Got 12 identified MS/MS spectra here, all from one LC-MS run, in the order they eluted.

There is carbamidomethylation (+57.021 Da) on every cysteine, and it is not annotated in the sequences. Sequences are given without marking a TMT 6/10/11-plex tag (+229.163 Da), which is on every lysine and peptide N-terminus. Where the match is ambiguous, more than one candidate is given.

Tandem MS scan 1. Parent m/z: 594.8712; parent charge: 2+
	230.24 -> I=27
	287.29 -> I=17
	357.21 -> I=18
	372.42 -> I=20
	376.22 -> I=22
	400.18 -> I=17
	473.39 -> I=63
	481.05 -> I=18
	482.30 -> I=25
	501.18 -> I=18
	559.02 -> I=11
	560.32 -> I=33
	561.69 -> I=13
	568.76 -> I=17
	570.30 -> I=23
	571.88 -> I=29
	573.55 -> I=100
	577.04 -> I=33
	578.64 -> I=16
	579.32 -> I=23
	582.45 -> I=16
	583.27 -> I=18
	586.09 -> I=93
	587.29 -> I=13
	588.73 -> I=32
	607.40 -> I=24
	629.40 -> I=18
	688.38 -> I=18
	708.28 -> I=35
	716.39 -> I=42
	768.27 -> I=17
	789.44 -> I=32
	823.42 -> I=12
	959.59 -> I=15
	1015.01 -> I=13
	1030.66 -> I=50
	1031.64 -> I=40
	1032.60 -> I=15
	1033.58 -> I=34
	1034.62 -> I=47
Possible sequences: {"GLTQSPK": "99%"}
Labelled peaks: 376.22 (y1), 560.32 (y3), 688.38 (y4), 789.44 (y5), 287.29 (b1), 400.18 (b2), 501.18 (b3), 629.40 (b4), 716.39 (b5), 473.39 (y2 or a3), 586.09 (precursor-H2O(2+))

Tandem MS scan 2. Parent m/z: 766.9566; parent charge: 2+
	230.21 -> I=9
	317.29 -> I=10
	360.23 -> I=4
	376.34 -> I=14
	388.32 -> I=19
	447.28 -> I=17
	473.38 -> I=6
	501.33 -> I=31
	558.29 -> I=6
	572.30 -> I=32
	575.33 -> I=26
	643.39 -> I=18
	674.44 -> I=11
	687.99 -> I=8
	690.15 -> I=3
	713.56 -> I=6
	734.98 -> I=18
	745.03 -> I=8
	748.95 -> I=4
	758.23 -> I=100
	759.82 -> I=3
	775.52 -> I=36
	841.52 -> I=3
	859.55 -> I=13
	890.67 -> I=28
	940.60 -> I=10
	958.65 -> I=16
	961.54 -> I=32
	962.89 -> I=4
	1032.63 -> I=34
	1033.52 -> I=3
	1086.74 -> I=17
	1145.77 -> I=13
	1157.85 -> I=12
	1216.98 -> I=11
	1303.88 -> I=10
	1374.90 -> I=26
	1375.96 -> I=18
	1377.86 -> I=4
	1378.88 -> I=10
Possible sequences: {"SALAADTVQAK": "99%"}
Labelled peaks: 376.34 (y1), 447.28 (y2), 575.33 (y3), 674.44 (y4), 775.52 (y5), 890.67 (y6), 961.54 (y7), 1032.63 (y8), 1145.77 (y9), 1216.98 (y10), 317.29 (b1), 388.32 (b2), 501.33 (b3), 572.30 (b4), 643.39 (b5), 859.55 (b7), 958.65 (b8), 1086.74 (b9), 1157.85 (b10), 558.29 (y3-NH3), 841.52 (b7-H2O), 940.60 (b8-H2O), 360.23 (a2), 473.38 (a3), 758.23 (precursor-H2O(2+)), 1033.52 (y8 M+1)

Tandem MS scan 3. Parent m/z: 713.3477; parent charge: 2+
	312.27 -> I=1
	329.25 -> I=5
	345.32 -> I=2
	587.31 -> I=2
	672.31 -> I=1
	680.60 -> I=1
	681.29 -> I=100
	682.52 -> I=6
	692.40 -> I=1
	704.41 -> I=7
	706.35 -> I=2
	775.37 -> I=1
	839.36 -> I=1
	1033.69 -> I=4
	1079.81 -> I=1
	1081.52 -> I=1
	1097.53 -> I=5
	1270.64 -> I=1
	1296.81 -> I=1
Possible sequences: {"DIEFM[Oxidation]SEPGR": "90%"}
Labelled peaks: 329.25 (y3), 587.31 (b3), 1097.53 (b7), 704.41 (precursor-H2O(2+))

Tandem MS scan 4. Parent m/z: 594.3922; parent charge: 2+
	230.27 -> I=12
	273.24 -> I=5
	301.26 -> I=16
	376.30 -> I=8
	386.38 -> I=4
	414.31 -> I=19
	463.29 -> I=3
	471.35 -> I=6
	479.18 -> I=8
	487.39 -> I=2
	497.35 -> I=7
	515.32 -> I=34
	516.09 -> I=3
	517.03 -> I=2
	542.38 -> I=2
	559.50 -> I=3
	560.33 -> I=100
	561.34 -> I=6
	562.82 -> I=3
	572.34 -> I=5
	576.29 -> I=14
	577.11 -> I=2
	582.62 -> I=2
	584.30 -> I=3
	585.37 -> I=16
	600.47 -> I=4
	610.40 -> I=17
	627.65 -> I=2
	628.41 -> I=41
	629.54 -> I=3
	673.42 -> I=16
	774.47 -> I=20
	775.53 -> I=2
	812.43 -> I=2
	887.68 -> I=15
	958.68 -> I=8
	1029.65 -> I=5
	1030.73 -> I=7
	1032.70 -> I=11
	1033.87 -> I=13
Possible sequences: {"ALTIPSK": "99%"}
Labelled peaks: 376.30 (y1), 463.29 (y2), 560.33 (y3), 673.42 (y4), 774.47 (y5), 887.68 (y6), 301.26 (b1), 414.31 (b2), 515.32 (b3), 628.41 (b4), 812.43 (b6), 542.38 (y3-H2O), 497.35 (b3-H2O), 610.40 (b4-H2O), 273.24 (a1), 386.38 (a2), 487.39 (a3), 600.47 (a4), 585.37 (precursor-H2O(2+)), 561.34 (y3 M+1), 629.54 (b4 M+1), 775.53 (y5 M+1)

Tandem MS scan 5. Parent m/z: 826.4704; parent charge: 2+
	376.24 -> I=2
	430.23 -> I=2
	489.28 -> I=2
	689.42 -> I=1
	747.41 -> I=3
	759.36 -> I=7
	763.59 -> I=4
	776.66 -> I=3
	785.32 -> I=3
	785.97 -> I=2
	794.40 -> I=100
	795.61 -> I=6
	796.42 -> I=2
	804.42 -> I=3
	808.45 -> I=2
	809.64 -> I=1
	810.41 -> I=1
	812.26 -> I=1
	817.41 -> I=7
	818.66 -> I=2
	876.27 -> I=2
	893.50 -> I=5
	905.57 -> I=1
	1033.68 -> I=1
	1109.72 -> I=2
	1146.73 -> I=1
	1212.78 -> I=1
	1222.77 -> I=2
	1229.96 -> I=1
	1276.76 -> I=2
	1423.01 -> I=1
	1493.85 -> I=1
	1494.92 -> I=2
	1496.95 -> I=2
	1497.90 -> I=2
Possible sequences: {"EM[Oxidation]LQESSLLK": "90%"}
Labelled peaks: 776.66 (y5), 747.41 (b4), 759.36 (y5-NH3), 817.41 (precursor-H2O(2+))

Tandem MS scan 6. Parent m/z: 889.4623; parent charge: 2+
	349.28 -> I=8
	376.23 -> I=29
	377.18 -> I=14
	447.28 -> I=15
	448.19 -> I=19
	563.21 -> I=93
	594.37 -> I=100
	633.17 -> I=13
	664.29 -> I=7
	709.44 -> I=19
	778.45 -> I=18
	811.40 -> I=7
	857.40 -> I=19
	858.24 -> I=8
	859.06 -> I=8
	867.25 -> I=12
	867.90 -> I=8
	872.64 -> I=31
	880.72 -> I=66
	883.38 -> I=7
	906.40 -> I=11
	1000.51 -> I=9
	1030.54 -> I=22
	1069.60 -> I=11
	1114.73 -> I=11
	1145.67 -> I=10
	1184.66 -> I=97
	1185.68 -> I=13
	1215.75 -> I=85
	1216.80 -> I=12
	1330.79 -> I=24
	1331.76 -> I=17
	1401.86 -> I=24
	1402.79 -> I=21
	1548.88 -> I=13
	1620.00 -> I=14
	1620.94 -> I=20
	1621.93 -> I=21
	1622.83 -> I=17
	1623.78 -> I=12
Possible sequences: {"FADTNQYDFAK": "99%"}
Labelled peaks: 376.23 (y1), 447.28 (y2), 594.37 (y3), 709.44 (y4), 872.64 (y5), 1000.51 (y6), 1114.73 (y7), 1215.75 (y8), 1330.79 (y9), 1401.86 (y10), 448.19 (b2), 563.21 (b3), 664.29 (b4), 778.45 (b5), 906.40 (b6), 1069.60 (b7), 1184.66 (b8), 349.28 (a1), 880.72 (precursor-H2O(2+)), 1185.68 (b8 M+1), 1216.80 (y8 M+1)

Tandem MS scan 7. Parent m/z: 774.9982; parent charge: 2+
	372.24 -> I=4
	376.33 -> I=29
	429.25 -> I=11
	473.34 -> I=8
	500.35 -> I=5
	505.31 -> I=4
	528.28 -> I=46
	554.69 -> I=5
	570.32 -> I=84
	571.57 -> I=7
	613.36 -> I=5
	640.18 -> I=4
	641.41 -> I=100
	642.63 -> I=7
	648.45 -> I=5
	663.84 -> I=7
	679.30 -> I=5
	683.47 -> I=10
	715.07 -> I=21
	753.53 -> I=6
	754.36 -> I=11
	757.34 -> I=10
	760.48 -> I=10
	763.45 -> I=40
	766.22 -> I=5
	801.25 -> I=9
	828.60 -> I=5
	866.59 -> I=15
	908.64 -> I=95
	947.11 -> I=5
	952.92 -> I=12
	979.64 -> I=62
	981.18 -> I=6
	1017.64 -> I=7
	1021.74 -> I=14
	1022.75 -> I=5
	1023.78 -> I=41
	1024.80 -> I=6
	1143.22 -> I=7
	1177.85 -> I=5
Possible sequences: {"AAGVIPQLPPK": "99%"}
Labelled peaks: 376.33 (y1), 473.34 (y2), 570.32 (y3), 683.47 (y4), 908.64 (y6), 1021.74 (y7), 1177.85 (y9), 372.24 (b2), 429.25 (b3), 528.28 (b4), 641.41 (b5), 866.59 (b7), 979.64 (b8), 500.35 (a4), 613.36 (a5), 766.22 (precursor-H2O(2+)), 1022.75 (y7 M+1)

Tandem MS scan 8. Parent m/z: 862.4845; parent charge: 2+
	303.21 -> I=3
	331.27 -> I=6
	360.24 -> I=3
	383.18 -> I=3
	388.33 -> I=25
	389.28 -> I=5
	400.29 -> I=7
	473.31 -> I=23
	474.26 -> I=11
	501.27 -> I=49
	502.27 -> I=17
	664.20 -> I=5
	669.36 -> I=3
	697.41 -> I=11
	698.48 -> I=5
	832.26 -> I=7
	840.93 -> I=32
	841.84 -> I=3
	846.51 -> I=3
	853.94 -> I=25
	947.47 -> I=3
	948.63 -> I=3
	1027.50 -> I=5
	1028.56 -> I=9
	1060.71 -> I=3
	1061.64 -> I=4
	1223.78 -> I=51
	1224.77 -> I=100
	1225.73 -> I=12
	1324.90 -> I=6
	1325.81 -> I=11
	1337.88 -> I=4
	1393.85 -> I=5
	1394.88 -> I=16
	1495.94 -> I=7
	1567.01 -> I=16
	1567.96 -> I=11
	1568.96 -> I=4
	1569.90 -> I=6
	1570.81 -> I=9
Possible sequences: {"TGLPVYSLYTPAGR": "99%"}
Labelled peaks: 400.29 (y4), 664.20 (y6), 1027.50 (y9), 331.27 (b1), 388.33 (b2), 697.41 (b5), 947.47 (b7), 1060.71 (b8), 1324.90 (b10), 383.18 (y4-NH3), 846.51 (y8-H2O), 360.24 (a2), 473.31 (a3), 501.27 (y5 or b3), 1223.78 (y11 or b9), 698.48 (b5 M+1)

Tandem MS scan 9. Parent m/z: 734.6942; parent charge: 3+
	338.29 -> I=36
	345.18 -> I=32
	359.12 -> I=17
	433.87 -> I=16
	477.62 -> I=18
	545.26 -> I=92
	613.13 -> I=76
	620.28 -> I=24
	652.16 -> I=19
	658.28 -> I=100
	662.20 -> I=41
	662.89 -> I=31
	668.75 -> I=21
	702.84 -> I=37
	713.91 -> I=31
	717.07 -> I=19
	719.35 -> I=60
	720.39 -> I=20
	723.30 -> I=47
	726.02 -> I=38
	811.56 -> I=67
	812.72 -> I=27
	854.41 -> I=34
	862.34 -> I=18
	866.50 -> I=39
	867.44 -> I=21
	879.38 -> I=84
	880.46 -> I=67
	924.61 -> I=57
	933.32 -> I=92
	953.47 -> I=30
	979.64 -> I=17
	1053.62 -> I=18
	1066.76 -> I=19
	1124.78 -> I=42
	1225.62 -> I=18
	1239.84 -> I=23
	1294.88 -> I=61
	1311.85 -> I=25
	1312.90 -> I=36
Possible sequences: {"FDQVFDQDVGNEQIYR": "90%"}
Labelled peaks: 338.29 (y2), 879.38 (y7), 668.75 (y11(2+)), 620.28 (b3), 719.35 (b4), 866.50 (b5), 433.87 (b5(2+)), 613.13 (b8(2+)), 662.20 (b9(2+)), 933.32 (b14(2+)), 862.34 (y7-NH3), 953.47 (a6), 720.39 (b4 M+1), 867.44 (b5 M+1)

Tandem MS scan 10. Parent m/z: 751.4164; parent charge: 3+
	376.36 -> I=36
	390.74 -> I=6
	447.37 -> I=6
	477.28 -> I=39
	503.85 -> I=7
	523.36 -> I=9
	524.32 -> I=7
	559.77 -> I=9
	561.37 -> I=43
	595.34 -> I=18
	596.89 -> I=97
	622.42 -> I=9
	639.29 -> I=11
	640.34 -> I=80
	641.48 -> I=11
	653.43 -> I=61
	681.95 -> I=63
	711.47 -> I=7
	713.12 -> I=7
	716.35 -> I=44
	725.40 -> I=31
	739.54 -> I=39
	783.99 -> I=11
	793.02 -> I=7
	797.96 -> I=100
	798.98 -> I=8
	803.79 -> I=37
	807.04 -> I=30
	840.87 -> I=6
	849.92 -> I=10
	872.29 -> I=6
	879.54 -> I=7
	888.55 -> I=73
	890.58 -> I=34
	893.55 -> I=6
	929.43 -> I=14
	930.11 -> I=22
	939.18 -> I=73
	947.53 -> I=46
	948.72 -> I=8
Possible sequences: {"HDQVAILDALGSYYTK": "99%"}
Labelled peaks: 376.36 (y1), 477.28 (y2), 640.34 (y3), 890.58 (y5), 947.53 (y6), 390.74 (b5(2+)), 893.55 (b6), 447.37 (b6(2+)), 503.85 (b7(2+)), 561.37 (b8(2+)), 596.89 (b9(2+)), 653.43 (b10(2+)), 681.95 (b11(2+)), 725.40 (b12(2+)), 807.04 (b13(2+)), 888.55 (b14(2+)), 939.18 (b15(2+)), 622.42 (y3-H2O), 929.43 (y6-H2O), 879.54 (b14-H2O(2+)), 930.11 (b15-H2O(2+)), 641.48 (y3 M+1), 948.72 (y6 M+1)

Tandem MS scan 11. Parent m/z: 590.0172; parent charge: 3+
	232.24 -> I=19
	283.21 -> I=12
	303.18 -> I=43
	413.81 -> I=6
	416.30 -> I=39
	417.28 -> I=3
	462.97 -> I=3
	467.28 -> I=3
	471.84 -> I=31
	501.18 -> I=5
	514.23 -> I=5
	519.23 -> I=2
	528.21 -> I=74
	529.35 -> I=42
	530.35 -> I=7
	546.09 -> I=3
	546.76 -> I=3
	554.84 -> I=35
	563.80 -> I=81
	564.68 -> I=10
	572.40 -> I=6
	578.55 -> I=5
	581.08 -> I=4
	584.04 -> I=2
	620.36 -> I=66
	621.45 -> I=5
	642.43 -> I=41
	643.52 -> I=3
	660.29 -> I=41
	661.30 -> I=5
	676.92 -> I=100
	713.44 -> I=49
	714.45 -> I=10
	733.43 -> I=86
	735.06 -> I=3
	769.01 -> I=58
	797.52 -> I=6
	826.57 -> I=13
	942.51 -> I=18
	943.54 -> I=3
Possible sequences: {"MVAEPGQIAIILAGR": "99%"}
Labelled peaks: 232.24 (y2), 303.18 (y3), 416.30 (y4), 529.35 (y5), 642.43 (y6), 713.44 (y7), 826.57 (y8), 413.81 (y8(2+)), 554.84 (y11(2+)), 660.29 (b4), 942.51 (b7), 471.84 (b7(2+)), 528.21 (b8(2+)), 563.80 (b9(2+)), 620.36 (b10(2+)), 676.92 (b11(2+)), 733.43 (b12(2+)), 769.01 (b13(2+)), 797.52 (b14(2+)), 584.04 (precursor-H2O(3+)), 417.28 (y4 M+1), 530.35 (y5 M+1), 643.52 (y6 M+1), 661.30 (b4 M+1), 714.45 (y7 M+1), 943.54 (b7 M+1)

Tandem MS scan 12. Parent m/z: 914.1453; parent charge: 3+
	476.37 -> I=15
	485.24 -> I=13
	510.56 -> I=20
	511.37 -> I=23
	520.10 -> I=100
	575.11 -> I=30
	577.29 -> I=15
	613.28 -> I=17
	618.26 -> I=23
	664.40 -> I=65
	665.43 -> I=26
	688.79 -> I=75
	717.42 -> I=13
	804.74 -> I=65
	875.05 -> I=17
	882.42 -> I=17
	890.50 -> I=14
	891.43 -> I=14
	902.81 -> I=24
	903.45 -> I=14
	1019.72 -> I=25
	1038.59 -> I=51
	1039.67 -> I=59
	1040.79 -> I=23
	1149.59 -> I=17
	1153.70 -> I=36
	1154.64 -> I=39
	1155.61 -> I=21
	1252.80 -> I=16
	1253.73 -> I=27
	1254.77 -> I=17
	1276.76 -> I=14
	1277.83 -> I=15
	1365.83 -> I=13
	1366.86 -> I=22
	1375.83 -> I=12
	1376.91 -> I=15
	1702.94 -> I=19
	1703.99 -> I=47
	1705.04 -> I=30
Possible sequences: {"FSLSPEEEQVLVDPHSVICLGR": "99%"}
Labelled peaks: 618.26 (y5), 717.42 (y6), 804.74 (y7), 1038.59 (y9), 520.10 (y9(2+)), 1153.70 (y10), 1252.80 (y11), 1365.83 (y12), 664.40 (b4), 890.50 (b6), 1019.72 (b7), 510.56 (b7(2+)), 1276.76 (b9), 1375.83 (b10), 1702.94 (b13), 891.43 (b14-H2O(2+)), 575.11 (y15(3+) or b8(2+)), 577.29 (b3 or y10(2+)), 665.43 (b4 M+1)

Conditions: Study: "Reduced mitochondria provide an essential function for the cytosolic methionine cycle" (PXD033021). Species sampled: Paratrimastix pyriformis. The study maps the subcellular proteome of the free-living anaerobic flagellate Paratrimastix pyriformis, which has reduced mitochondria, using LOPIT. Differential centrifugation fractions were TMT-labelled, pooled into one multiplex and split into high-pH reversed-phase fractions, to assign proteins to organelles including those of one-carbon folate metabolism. Experimental condition: material: cells; tmt channels: differential centrifugation subcellular fractions (LOPIT). Protease for the digest: trypsin. Spectra were recorded on Orbitrap Fusion using CID fragmentation. Fragment m/z values are accurate only to about 0.5.